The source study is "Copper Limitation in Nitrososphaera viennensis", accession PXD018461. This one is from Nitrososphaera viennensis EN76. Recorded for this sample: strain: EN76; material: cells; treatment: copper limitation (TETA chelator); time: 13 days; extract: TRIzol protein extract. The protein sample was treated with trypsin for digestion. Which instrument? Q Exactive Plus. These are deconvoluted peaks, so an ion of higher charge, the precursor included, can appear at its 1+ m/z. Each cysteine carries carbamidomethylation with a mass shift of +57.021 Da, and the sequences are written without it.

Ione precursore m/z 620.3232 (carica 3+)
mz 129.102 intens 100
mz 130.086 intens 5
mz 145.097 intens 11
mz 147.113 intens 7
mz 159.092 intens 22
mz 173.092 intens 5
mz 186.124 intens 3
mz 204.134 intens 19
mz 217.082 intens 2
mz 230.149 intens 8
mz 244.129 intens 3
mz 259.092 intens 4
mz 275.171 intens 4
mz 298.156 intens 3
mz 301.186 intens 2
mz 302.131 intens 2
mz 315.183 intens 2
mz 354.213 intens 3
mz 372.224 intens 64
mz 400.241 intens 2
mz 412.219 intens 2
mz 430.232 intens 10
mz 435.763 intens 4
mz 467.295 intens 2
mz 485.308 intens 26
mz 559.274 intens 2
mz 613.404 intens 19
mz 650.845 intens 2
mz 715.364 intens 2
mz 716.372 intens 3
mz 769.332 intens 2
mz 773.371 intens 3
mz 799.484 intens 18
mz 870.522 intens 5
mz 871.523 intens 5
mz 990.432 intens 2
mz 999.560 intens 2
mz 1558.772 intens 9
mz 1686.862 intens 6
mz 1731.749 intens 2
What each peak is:
| m/z | ion |
|---|---|
| 129.102 | y1-H2O |
| 372.224 | y4 |
| 485.308 | y5 |
| 159.092 | W immonium |
| 613.404 | y6 |
| 204.134 | y2 |
| 799.484 | y7 |
| 145.097 | a2 |
| 430.232 | b4 |
| 1558.772 | y14 |
| 230.149 | internal TK |
| 147.113 | y1 |
| 1686.862 | y15 |
| 130.086 | y1-NH3 |
| 173.092 | b2 |
| 871.523 | y8 M+1 |
| 870.522 | y8 |
| 275.171 | y3 |
| 435.763 | y8^2 |
| 259.092 | internal EE |
| 186.124 | y2-H2O |
| 773.371 | b7 |
| 354.213 | y4-H2O |
| 217.082 | internal SE |
| 400.241 | y7^2 |
| 650.845 | y12^2 |
| 999.560 | y9 |
| 715.364 | y13^2 |
| 315.183 | internal WK |
| 559.274 | b5 |
| 301.186 | b3 |
| 412.219 | b4-H2O |
Candidate: ATKEEVDSEAWKLPAGK
Chance of being right: 99%
Also possible: none close
Mods: none | Elemental formula: C82H131N21O28 | Explained intensity: 96% | Backbone bonds with an ion: 14 of 16 | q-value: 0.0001 | Source protein: Uncharacterized protein (NVIE_015510, A0A060HKN1) | Taxon: Nitrososphaera viennensis